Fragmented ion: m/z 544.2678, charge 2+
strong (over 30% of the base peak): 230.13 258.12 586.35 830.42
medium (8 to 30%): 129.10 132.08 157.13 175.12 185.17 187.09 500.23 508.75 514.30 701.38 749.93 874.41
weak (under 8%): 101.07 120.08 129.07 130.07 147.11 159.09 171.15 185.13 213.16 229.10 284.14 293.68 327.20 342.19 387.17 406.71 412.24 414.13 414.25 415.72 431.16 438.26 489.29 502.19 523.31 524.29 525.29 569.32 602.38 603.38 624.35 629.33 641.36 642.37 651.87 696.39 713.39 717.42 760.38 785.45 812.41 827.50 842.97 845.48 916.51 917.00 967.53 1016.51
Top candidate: no reliable match
Neutral mass: 1086.521 Da

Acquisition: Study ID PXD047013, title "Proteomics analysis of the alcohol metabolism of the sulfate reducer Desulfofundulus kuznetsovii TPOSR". Source organism: Desulfofundulus sp. TPOSR. Conditions of this sample: strain: TPOSR (DSM 110707); genome: GCF_011393055.1; material: cells; treatment: lactate (20 mM) as electron donor; time: mid-exponential phase. Proteins were subjected to digestion with trypsin. Spectra were acquired by HCD fragmentation; the instrument was Orbitrap Exploris 480.